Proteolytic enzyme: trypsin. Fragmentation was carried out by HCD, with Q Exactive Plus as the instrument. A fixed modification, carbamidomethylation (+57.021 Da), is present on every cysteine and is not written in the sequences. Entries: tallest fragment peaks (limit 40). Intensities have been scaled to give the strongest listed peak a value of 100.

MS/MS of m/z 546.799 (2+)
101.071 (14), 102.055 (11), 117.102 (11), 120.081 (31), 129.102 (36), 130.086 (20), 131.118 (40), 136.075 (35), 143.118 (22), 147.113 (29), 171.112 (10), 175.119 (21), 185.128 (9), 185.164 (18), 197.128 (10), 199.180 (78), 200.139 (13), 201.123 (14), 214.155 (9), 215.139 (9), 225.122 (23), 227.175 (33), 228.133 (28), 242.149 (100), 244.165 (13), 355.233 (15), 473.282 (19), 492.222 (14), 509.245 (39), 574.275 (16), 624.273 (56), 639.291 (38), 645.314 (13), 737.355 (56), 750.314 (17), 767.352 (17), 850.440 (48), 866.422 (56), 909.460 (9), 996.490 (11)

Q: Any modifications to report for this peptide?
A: No, none to report.

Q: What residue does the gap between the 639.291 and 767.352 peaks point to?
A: Difference 128.061, in line with glutamine (Q) (residue mass 128.059).

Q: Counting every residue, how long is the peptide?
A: A total of 9 residues.

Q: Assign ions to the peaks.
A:
147.113 → y1+
492.222 → y4+
639.291 → y5+
767.352 → y6+
866.422 → y7+
227.175 → b2+
129.102 → y1-H2O+
130.086 → y1-NH3+
199.180 → a2+
101.071 → imm Q
120.081 → imm F

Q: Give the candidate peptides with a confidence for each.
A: {"LIVQFGCQK": "very high"}

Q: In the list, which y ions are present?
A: y1, y4, y5, y6 and y7.

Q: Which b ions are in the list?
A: b2.

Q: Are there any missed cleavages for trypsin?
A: Count: 0.

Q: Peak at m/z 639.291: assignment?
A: Ion: y5+. m/z: 639.291. Corresponds to the last 5 residues (FGCQK), charge 1+.